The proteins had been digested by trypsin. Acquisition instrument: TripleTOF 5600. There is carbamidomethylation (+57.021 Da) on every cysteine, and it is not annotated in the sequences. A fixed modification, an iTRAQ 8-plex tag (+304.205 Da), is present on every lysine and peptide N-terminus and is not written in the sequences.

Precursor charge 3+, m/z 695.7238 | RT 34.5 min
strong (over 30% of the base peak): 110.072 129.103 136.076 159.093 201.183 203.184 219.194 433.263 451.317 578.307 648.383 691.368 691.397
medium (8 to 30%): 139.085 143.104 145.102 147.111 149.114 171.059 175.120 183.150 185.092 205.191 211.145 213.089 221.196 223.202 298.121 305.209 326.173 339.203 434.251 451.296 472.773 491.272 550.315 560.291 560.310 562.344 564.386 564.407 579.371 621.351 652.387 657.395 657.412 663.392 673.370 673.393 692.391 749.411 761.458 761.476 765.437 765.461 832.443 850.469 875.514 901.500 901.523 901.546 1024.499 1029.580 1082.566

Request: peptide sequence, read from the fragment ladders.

The 3+ precursor at m/z 695.7238 corresponds to a neutral mass of 2084.150 Da.

In the y series, reading runs from the C-terminus and begins at water plus a proton (19.018):
y1 451.317: +432.299 = K(+304.21)
y2 579.371: +128.054 = Q
y3 765.461: +186.090 = W
Subtracting the last y ion from MH+: 1319.70 = unidentified residues

b ions: N-terminus first, starting mass one proton (1.007):
b1 434.251: +433.244 = E with the terminal +304.21
b2 491.272: +57.021 = G
b3 578.307: +87.035 = S
b4 691.397: +113.090 = L/I
b6 901.523: +210.126 = a gap that fits L/I + P (order open)
b7 1029.580: +128.057 = Q

The complement of y 765.461 lies 291.12 from b 1029.580: a gap that fits Q + Y (order open)

From these steps alone: EGSL{210.126}Q{291.12}WQK. Each L may be isoleucine.

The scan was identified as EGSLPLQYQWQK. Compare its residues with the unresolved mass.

210.126 = PL (calculated 210.137)
291.12 = YQ (calculated 291.122)
Calculated mass 2084.152 Da; observed 2084.150 Da.

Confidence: 99%
Fragment ions: 451.317 is y1, 579.371 is y2, 765.461 is y3, 434.251 is b1, 491.272 is b2, 578.307 is b3, 691.397 is b4, 901.523 is b6, 1029.580 is b7, 562.344 is y2-17, 560.291 is b3-18, 673.393 is b4-18, 550.315 is a3, 663.392 is a4, 339.203 is int PLQ, 136.076 is imm(Y), 159.093 is imm(W), 305.209 is tag ion